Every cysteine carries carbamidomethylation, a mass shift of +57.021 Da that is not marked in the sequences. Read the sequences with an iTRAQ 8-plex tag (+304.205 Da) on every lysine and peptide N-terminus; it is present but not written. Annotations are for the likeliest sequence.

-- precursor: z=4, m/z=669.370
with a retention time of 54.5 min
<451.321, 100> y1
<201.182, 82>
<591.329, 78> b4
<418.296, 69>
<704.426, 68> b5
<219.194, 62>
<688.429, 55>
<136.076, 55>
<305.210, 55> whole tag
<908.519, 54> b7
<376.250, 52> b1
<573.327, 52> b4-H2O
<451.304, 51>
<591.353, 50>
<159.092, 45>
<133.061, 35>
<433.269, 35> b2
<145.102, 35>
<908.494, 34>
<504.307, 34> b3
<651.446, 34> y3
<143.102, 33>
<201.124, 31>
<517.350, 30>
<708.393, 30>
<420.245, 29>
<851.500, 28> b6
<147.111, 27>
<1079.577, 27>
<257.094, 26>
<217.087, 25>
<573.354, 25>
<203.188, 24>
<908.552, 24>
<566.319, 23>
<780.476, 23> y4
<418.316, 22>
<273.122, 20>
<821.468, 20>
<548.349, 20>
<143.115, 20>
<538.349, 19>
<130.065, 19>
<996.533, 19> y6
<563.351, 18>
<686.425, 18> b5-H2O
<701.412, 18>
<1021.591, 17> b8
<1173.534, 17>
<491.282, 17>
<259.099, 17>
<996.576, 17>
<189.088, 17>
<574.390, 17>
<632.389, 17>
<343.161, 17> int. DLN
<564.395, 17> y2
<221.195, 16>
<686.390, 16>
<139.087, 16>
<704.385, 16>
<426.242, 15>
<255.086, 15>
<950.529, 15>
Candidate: AGASLFGIADLNMLSEESLK (99%)
Formula: C104[13C]14H196N28[15N]2O37S; Monoisotopic mass: 2673.4509 Da; Share of listed intensity explained: 34%; Backbone bonds with an ion: 13 of 19; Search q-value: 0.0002; Residues whose order the peaks leave open: A9-L14, S15-E16

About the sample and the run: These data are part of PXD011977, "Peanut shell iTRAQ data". Sample source (organism): Arachis hypogaea. The proteins were cleaved with trypsin. What were the spectra measured on? TripleTOF 5600.